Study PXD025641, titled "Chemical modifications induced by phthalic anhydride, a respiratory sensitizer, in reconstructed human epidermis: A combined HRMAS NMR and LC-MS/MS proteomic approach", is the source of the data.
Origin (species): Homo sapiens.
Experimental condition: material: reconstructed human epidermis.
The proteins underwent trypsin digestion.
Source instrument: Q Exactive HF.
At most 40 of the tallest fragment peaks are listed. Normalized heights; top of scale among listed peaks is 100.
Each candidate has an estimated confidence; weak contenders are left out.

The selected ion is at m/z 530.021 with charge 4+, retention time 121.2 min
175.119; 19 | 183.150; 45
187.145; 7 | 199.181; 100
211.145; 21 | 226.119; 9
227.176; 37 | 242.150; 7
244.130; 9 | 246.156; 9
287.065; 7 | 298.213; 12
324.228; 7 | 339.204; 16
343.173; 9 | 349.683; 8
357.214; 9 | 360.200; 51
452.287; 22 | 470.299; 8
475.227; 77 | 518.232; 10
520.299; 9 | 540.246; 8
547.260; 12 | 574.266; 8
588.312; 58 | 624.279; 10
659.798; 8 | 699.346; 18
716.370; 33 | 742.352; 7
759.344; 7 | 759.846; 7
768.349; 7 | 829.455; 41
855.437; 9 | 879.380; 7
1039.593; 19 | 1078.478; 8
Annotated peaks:
- y1 +R, 175.119
- y2 +A, 246.156
- y3 +N, 360.200
- y4 +D, 475.227
- y5 +I, 588.312
- y6 +Q, 716.370
- y7 +L, 829.455
- y9 +PI, 1039.593
- y9^2, 520.299
- b2 +II, 227.176
- b3 +A, 298.213
- b5 +AT, 470.299
- b8 +IE[Cation:Fe]N, 879.380
- b10 +AQ, 1078.478
- y3-17, 343.173
- y6-17, 699.346
- y6-18^2, 349.683
- b5-18, 452.287
- a2, 199.181
- int(PI-28), 183.150
- int(PI), 211.145
- int(QP), 226.119
- int(LQ), 242.150
- int(AAT), 244.130
- int(PIL), 324.228
- int(QPI), 339.204
- int(IAAT), 357.214
Putative peptide: IIAATIENAQPILQIDNAR plus an iron(III) ion in place of three protons (+52.911 Da), site not determined
ID confidence: 90%
Protein: Keratin, type I cytoskeletal 16 (KRT16, P08779)
Organism: Homo sapiens
Observed mass: 2116.055 Da